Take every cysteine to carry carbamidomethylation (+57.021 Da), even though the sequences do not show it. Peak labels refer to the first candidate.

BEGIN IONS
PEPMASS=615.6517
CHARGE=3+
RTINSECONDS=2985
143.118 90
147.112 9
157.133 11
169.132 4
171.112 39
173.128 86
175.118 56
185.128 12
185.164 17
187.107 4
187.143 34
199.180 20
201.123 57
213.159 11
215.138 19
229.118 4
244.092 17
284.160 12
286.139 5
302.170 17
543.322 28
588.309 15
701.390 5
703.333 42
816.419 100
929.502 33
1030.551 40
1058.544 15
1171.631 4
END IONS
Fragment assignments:
  143.118 a2
  147.112 y1
  171.112 b2
  187.107 y2-NH3
  201.123 int. LD-CO
  229.118 int. LD
  244.092 int. DQ
  286.139 b3
  543.322 y5
  701.390 y7
  816.419 y8
  929.502 y9
  1058.544 y10
  1171.631 y11
Best hit: GLDQLM[Oxidation]IELDGTPNKGK, probability 0.99
Precursor mass error: -0.9 ppm | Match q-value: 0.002 | Neutral mass: 1843.933 Da | Order not shown by the fragments: G1-L2, Q4-M6, G11-T12, P13-G16

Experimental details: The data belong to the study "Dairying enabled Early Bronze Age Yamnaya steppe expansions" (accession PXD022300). Digested with trypsin. Note that the instrument was Q Exactive HF.